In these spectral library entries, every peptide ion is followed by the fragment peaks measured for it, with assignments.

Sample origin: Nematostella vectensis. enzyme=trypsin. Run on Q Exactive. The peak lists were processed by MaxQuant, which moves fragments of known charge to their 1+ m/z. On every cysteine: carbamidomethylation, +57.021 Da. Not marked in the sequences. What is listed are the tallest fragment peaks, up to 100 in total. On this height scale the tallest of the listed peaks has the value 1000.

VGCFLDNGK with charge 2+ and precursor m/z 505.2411
110.072, 226
116.017, 47
120.081, 274 imm(F)
126.056, 94
127.050, 24
129.066, 76
129.102, 596 a(2)
130.086, 99 y(1)-NH3
131.081, 51
131.118, 72
133.043, 618 imm(C(cam))
136.076, 380
141.066, 46
143.118, 30
144.066, 354
145.060, 26
147.113, 175 y(1)
156.077, 51
157.097, 181 b(2)
159.077, 108
159.092, 26
159.113, 360
163.086, 25
169.061, 52
169.133, 55
171.077, 57
173.056, 27
174.124, 90
175.119, 198
181.097, 56
186.089, 76
186.123, 48 y(2)-H2O
187.072, 89
187.108, 73 y(2)-NH3
189.087, 317
199.071, 64
201.123, 82
204.134, 60 y(2)
215.139, 48
217.082, 113
217.137, 47
218.059, 63
223.107, 60
226.118, 112
231.113, 165
246.156, 28
246.181, 28
249.124, 26
259.107, 74
262.150, 62
272.172, 469
274.123, 86
280.112, 132
285.134, 52
289.132, 66 a(3)
308.106, 51
317.129, 254 b(3)
317.191, 25
318.176, 170 y(3)
328.141, 92
365.127, 63 int. GCF
371.240, 182
391.191, 50
402.244, 48
418.199, 64
433.204, 214 y(4)
454.253, 83
508.300, 106
529.261, 23 y(5)-NH3
545.341, 29
546.287, 302 y(5)
560.279, 25
589.330, 37
596.332, 85
619.764, 28
640.329, 34
671.360, 124
693.370, 1000
693.379, 362
697.460, 53
705.356, 55
706.845, 52
753.410, 25
763.370, 55
786.388, 133
836.382, 128
846.424, 23
853.390, 226 y(7)
853.399, 345
910.409, 528 y(8)
925.466, 80
946.416, 327
990.487, 43
1036.507, 66
1109.474, 70
1109.483, 276
1220.511, 49
1295.546, 226
1299.596, 69
1326.610, 33
Match confidence: confident